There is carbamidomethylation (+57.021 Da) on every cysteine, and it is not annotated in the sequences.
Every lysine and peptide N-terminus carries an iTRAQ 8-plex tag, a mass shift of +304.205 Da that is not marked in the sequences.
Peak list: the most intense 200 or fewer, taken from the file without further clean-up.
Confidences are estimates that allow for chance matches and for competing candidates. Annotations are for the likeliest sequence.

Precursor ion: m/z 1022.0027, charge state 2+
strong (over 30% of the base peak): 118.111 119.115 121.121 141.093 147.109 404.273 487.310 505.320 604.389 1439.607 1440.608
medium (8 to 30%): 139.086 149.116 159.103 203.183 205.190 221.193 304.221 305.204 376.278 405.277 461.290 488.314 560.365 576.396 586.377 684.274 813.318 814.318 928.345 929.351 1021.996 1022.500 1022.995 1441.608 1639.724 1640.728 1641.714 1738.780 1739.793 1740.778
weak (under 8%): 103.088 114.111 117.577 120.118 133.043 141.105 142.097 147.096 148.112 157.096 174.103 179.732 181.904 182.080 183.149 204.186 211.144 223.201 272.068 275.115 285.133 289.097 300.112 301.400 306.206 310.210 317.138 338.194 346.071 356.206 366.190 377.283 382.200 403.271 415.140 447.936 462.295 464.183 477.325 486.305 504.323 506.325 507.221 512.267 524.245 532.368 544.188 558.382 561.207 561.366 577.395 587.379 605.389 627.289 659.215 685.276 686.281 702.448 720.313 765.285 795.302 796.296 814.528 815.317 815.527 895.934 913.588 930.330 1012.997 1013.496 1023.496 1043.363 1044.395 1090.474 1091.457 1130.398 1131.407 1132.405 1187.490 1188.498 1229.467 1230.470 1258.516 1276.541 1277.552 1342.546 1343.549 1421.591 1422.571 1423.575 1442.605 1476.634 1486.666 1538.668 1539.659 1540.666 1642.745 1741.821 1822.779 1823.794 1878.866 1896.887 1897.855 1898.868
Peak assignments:
182.080,y1
524.245,y4
684.274,y5
813.318,y6
928.345,y7
1043.363,y8
1130.398,y9
1229.467,y10
1342.546,y11
1439.607,y12
720.313,y12²⁺
1538.668,y13
1639.724,y14
404.273,b1
505.320,b2
604.389,b3
814.528,b5
913.588,b6
895.934,b13²⁺
507.221,y4-NH3
795.302,y6-H2O
796.296,y6-NH3
1421.591,y12-H2O
1422.571,y12-NH3
487.310,b2-H2O
586.377,b3-H2O
376.278,a1
477.325,a2
576.396,a3
1012.997,precursor-H2O²⁺
1021.996,precursor²⁺
183.149,int(PI-CO)
211.144,int(PI)
310.210,int(VPI)
317.138,int(CR)
512.267,int(PIVSD)
561.207,int(DECR)
133.043,immonium C(cam)
114.111,tag reporter
118.111,tag reporter
119.115,tag reporter
120.118,tag reporter
121.121,tag reporter
377.283,a1 M+1
405.277,b1 M+1
488.314,b2-H2O M+1
506.325,b2 M+1
577.395,a3 M+1
587.379,b3-H2O M+1
605.389,b3 M+1
685.276,y5 M+1
686.281,y5 M+2
814.318,y6 M+1
815.317,y6 M+2
815.527,b5 M+1
929.351,y7 M+1
1013.496,precursor-H2O²⁺ M+1
1022.500,precursor²⁺ M+1
1022.995,precursor²⁺ M+2
1023.496,precursor²⁺ M+3
1131.407,y9 M+1
1132.405,y9 M+2
1230.470,y10 M+1
1343.549,y11 M+1
1423.575,y12-NH3 M+1
1440.608,y12 M+1
1441.608,y12 M+2
1442.605,y12 M+3
1539.659,y13 M+1
1540.666,y13 M+2
1640.728,y14 M+1
Likeliest peptide: VTVPIVSDDECRDAY
How sure: 0.99
Formula: C80[13C]7H139N22[15N]O31S
Monoisotopic mass: 2041.9933 Da
Share of listed intensity explained: 72%
Cleavages seen: 13 of 14
Order not shown by the fragments: R12-D13

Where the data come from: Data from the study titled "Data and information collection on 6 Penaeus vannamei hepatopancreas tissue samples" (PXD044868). The sample derives from Penaeus vannamei. The sample: material: hepatopancreas; treatment: white spot syndrome virus infection; time: 12 h post infection. The digesting enzyme was trypsin. Which instrument? Q Exactive HF.